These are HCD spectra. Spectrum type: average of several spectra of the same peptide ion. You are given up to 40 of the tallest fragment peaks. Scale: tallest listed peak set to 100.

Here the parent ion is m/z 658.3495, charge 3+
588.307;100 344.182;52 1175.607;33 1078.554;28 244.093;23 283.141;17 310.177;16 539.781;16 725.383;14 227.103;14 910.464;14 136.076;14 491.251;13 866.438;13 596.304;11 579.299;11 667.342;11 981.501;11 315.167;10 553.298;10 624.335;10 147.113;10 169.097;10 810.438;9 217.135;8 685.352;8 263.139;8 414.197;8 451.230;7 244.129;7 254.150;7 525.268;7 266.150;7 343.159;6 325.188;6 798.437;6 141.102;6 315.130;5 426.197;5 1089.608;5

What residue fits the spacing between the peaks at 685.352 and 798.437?
The residue mass of leucine or isoleucine (L/I) is 113.084, which matches the gap of 113.085.

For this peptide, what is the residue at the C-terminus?
Residue: lysine (K).

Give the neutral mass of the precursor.
The neutral mass is 1972.027 Da, from (m/z − 1.00728) × 3.

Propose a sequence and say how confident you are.
AGDVAASLLPPAGQTASGVYK (99%)

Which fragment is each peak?
147.113 → y1 +K
310.177 → y2 +Y
553.298 → y5 +SGV
624.335 → y6 +A
725.383 → y7 +T
910.464 → y9 +GQ
981.501 → y10 +A
491.251 → y10^2+
1078.554 → y11 +P
539.781 → y11^2+
1175.607 → y12 +P
588.307 → y12^2+
244.093 → b3 +AGD
343.159 → b4 +V
414.197 → b5 +A
685.352 → b8 +ASL
798.437 → b9 +L
579.299 → y12-H2O^2+
667.342 → b8-H2O
315.167 → a4
141.102 → internal PA-CO
169.097 → internal PA
244.129 → internal SGV
263.139 → internal VY
266.150 → internal PPA
451.230 → internal PPAGQ
136.076 → imm(Y)

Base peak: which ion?
At m/z 588.307 the ion is y12^2+, which denotes the last 12 residues (PPAGQTASGVYK), charge 2+.